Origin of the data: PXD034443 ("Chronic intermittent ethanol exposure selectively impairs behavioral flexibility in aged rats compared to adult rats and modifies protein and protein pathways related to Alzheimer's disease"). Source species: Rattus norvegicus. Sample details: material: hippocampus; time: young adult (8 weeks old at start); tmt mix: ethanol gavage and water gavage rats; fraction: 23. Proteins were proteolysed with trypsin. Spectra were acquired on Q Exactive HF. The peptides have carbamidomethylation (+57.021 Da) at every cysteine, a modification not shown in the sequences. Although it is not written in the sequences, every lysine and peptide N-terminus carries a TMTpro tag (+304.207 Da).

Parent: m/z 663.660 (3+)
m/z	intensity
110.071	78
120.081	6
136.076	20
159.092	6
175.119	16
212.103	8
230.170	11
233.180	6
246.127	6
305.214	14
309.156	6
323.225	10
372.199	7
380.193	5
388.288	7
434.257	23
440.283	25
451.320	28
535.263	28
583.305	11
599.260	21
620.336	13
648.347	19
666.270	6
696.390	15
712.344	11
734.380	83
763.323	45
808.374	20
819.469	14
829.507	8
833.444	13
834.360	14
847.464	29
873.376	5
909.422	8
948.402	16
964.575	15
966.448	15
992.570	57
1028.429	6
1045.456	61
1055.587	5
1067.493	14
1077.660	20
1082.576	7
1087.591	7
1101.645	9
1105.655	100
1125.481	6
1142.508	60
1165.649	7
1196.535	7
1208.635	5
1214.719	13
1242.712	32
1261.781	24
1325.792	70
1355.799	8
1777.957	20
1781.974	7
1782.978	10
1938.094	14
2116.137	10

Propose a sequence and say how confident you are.
EWNLPPNAPACMER [0.99]

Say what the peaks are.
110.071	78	?
120.081	6	?
136.076	20	?
159.092	6	Imm-W
175.119	16	y1
212.103	8	?
230.170	11	?
233.180	6	?
246.127	6	?
305.214	14	whole tag
309.156	6	internal-PPN
323.225	10	?
372.199	7	?
380.193	5	internal-PPNA
388.288	7	?
434.257	23	b1
440.283	25	?
451.320	28	?
535.263	28	?
583.305	11	?
599.260	21	?
620.336	13	b2
648.347	19	?
666.270	6	y5
696.390	15	?
712.344	11	?
734.380	83	b3
763.323	45	y6
808.374	20	?
819.469	14	a4
829.507	8	?
833.444	13	?
834.360	14	y7
847.464	29	b4
873.376	5	?
909.422	8	?
948.402	16	y8
964.575	15	?
966.448	15	?
992.570	57	?
1028.429	6	y9-NH3
1045.456	61	y9
1055.587	5	?
1067.493	14	?
1077.660	20	?
1082.576	7	?
1087.591	7	?
1101.645	9	?
1105.655	100	?
1125.481	6	y10-NH3
1142.508	60	y10
1165.649	7	?
1196.535	7	?
1208.635	5	b8-H2O
1214.719	13	?
1242.712	32	?
1261.781	24	?
1325.792	70	?
1355.799	8	?
1777.957	20	?
1781.974	7	?
1782.978	10	?
1938.094	14	?
2116.137	10	?

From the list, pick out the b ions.
b1, b2, b3 and b4.

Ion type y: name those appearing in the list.
y1, y5, y6, y7, y8, y9 and y10.